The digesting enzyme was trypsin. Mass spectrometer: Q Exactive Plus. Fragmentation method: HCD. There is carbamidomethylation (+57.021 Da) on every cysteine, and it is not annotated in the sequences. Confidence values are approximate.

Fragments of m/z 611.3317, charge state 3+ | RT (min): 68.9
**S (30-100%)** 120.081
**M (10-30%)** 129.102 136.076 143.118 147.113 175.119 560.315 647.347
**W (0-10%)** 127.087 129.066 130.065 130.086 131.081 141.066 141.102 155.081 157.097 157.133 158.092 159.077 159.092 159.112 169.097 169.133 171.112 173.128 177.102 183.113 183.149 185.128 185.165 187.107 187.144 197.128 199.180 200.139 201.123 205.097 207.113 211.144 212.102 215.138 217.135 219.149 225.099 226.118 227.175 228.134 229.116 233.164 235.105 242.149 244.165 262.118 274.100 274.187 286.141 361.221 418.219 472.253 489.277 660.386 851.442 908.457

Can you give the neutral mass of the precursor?
From (m/z − 1.00728) × 3 we get 1830.973 Da.

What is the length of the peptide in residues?
Peptide length = 18 residues.

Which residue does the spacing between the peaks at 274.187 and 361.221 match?
The residue mass of serine (S) is 87.032, which matches the gap of 87.034.

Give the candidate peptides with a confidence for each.
IGAIHSVVFGGFSAQSVR
P(correct): 99%

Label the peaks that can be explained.
120.08 -> immonium F, 175.12 -> y1, 647.35 -> y6, 143.12 -> a2, 560.32 -> y5, 131.08 -> internal SA-28, 171.11 -> b2, 159.08 -> internal SA, 489.28 -> y4, 177.10 -> internal FG-28, 205.10 -> internal FG, 361.22 -> y3, 157.13 -> internal AI-28, 158.09 -> y1-17, 908.46 -> y9, 169.10 -> internal SV-18, 262.12 -> internal FGG, 185.13 -> internal AI, 242.15 -> b3, 225.10 -> internal HS, 851.44 -> y8, 187.11 -> internal SV, 274.19 -> y2, 129.07 -> internal GA, 159.11 -> internal SV-28, 141.07 -> internal SA-18, 660.39 -> b7-18, 472.25 -> y4-17